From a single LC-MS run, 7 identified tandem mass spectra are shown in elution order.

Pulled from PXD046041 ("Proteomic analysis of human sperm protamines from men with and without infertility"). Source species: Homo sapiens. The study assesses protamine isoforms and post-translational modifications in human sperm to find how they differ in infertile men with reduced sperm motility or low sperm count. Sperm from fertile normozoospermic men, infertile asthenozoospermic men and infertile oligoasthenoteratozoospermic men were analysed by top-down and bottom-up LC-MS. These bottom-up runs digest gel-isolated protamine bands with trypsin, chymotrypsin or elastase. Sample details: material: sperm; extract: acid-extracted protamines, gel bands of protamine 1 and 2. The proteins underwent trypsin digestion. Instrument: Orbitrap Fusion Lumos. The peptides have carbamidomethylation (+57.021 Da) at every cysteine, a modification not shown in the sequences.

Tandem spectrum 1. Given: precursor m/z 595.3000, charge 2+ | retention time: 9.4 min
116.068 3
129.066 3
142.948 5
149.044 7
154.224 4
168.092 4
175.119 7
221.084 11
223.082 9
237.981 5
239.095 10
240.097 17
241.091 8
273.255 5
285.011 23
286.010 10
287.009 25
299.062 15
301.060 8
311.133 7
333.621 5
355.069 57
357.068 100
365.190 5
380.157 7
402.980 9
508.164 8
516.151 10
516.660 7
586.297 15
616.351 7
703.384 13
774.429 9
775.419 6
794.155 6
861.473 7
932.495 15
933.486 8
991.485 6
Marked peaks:
175.119: y1
616.351: y6
703.384: y7
774.429: y8
932.495: y10
240.097: b2-18
311.133: b3-18
586.297: precursor-18^2
Interpretation: EQASASGAQKGR - 0.90
Calculated monoisotopic mass: 1188.5847 Da; Residues the ladder does not order: E1-Q2, A3-S4, G7-G11

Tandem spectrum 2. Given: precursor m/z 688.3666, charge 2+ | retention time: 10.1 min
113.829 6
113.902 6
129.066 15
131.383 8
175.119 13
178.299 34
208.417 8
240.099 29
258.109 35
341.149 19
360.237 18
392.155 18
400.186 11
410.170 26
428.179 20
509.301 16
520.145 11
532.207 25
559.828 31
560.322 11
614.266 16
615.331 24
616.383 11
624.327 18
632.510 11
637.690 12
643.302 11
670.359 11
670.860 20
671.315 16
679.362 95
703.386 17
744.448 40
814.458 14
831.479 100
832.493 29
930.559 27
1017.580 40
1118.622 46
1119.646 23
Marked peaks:
360.237: y3
616.383: y5
744.448: y7
831.479: y8
930.559: y9
1017.580: y10
509.301: y10^2
1118.622: y11
559.828: y11^2
258.109: b2
814.458: y8-17
615.331: y12-17^2
240.099: b2-18
341.149: b3-18
428.179: b4-18
614.266: b6-18
679.362: precursor-18^2
129.066: GA internal
Interpretation: EQTSVSGAQKGRK - 0.99
Calculated monoisotopic mass: 1374.7215 Da; Residues the ladder does not order: E1-Q2, G7-A8, Q9-K10, G11-K13

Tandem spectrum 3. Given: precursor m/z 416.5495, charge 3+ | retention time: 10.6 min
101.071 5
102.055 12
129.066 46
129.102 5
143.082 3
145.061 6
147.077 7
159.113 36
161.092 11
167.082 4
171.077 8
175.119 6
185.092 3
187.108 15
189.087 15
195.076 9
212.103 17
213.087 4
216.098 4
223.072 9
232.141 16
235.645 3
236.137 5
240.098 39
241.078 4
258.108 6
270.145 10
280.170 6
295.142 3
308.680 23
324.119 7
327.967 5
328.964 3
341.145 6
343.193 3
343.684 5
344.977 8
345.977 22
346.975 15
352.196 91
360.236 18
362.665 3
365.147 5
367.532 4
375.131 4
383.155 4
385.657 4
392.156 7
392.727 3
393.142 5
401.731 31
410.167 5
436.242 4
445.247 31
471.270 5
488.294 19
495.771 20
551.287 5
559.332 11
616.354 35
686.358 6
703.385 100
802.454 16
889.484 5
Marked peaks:
175.119: y1
232.141: y2
360.236: y3
488.294: y4
559.332: y5
280.170: y5^2
616.354: y6
308.680: y6^2
703.385: y7
352.196: y7^2
802.454: y8
401.731: y8^2
889.484: y9
445.247: y9^2
495.771: y10^2
258.108: b2
471.270: y4-17
236.137: y4-17^2
686.358: y7-17
343.193: y7-18^2
343.684: y7-17^2
392.727: y8-18^2
436.242: y9-18^2
551.287: y11-17^2
240.098: b2-18
341.145: b3-18
102.055: a1
129.066: GA internal
145.061: SG internal
159.113: SV-28 internal
161.092: TS-28 internal
171.077: TS-18 internal
187.108: SV internal
189.087: TS internal
216.098: SGA internal
101.071: imm Q
Interpretation: EQTSVSGAQKGR - 0.99
Calculated monoisotopic mass: 1246.6266 Da; Residues the ladder does not order: E1-Q2

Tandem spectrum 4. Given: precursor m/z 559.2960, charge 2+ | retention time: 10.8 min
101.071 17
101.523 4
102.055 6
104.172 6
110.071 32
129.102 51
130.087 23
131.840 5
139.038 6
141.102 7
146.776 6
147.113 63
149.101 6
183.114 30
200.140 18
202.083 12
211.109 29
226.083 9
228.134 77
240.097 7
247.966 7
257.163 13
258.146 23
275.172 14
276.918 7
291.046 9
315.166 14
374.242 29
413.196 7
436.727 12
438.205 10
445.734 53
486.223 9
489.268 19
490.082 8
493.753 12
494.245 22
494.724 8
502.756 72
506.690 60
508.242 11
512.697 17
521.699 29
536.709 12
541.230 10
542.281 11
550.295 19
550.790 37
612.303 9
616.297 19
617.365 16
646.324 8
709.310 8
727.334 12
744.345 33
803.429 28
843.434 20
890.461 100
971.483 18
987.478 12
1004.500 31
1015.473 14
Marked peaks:
147.113: y1
275.172: y2
374.242: y3
489.268: y4
617.365: y5
803.429: y7
890.461: y8
445.734: y8^2
1004.500: y9
502.756: y9^2
228.134: b2
315.166: b3
971.483: b9
129.102: y1-18
130.087: y1-17
257.163: y2-18
258.146: y2-17
436.727: y8-18^2
987.478: y9-17
493.753: y9-18^2
494.245: y9-17^2
211.109: b2-17
612.303: b6-17
727.334: b7-17
200.140: a2
550.295: precursor-18^2
550.790: precursor-17^2
202.083: NS internal
101.071: imm Q
102.055: imm E
Interpretation: LNSGEKDVQK - 0.99
Calculated monoisotopic mass: 1116.5775 Da; Residues the ladder does not order: G4-E5

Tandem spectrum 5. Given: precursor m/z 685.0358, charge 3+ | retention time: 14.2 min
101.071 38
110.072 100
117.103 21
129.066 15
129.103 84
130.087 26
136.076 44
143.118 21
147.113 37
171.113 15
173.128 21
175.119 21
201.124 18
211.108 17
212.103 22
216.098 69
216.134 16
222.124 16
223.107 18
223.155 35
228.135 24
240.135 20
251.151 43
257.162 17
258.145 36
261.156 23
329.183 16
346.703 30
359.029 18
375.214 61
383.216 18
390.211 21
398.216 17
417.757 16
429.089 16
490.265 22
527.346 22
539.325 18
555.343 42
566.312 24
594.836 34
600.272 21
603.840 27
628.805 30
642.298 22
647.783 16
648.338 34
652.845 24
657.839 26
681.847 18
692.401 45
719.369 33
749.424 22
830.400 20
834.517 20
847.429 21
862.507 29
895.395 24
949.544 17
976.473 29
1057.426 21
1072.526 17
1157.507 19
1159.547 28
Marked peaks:
147.113: y1
490.265: y5
648.338: y7
719.369: y8
847.429: y9
976.473: y10
652.845: y13^2
555.343: b4
692.401: b5
346.703: b5^2
749.424: b6
375.214: b6^2
862.507: b7
949.544: b8
539.325: b9^2
603.840: b10^2
129.103: y1-18
130.087: y1-17
257.162: y2-18
258.145: y2-17
329.183: y3-17
830.400: y9-17
594.836: b10-18^2
527.346: a4
834.517: a7
129.066: GA internal
143.118: GL-28 internal
171.113: GL internal
173.128: LS-28 internal
201.124: LS internal
216.098: ASG internal
216.134: SK internal
101.071: imm Q
110.072: imm H
Interpretation: RLWVHGLSKEQASASGAQK - 0.99
Calculated monoisotopic mass: 2052.0865 Da; Residues the ladder does not order: R1-V4, S13-A14, S15-Q18

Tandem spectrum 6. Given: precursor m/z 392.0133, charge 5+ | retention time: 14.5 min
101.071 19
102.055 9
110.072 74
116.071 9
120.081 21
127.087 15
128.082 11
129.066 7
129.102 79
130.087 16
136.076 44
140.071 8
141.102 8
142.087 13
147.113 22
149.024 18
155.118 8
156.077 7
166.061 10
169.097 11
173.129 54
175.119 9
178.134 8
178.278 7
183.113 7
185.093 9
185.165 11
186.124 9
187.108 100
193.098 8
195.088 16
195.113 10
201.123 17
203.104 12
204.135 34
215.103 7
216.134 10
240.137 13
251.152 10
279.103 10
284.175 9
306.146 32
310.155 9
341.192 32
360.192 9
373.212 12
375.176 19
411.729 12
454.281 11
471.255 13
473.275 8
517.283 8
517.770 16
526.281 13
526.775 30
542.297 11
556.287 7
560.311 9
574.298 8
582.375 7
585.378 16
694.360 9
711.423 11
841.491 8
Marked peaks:
147.113: y1
204.135: y2
341.192: y3
454.281: y4
582.375: y5
711.423: y6
471.255: y8^2
215.103: b2
129.102: y1-18
130.087: y1-17
186.124: y2-18
411.729: y7-18^2
526.281: y9-18^2
526.775: y9-17^2
187.108: a2
360.192: SKGS internal
101.071: imm Q
102.055: imm E
110.072: imm H
Interpretation: DVSKGSISIQTEEKIHGK - 0.90
Calculated monoisotopic mass: 1955.0324 Da; Residues the ladder does not order: D1-V2, S3-Q10, T11-E12

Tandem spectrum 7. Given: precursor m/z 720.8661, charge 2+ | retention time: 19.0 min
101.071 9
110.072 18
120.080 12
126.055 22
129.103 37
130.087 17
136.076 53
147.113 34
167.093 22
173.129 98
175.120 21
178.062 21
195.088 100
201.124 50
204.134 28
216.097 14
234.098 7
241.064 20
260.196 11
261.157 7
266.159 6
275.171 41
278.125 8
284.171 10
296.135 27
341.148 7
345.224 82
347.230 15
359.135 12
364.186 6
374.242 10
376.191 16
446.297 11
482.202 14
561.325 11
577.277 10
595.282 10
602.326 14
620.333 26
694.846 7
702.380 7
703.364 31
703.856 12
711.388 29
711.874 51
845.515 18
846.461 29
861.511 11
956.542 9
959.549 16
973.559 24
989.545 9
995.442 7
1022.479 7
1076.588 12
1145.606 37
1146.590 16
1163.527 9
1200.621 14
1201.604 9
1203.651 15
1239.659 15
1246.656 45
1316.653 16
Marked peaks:
147.113: y1
260.196: y2
347.230: y3
446.297: y4
561.325: y5
846.461: y8
959.549: y9
1145.606: y11
1246.656: y12
195.088: b2
296.135: b3
482.202: b5
595.282: b6
995.442: b10
129.103: y1-18
130.087: y1-17
278.125: b3-18
577.277: b6-18
1163.527: b12-18
167.093: a2
711.874: precursor-18^2
110.072: imm H
Interpretation: GHTGEIGLDDVSLK - 0.90
Calculated monoisotopic mass: 1439.7256 Da; Residues the ladder does not order: G1-H2, G4-E5, G7-D9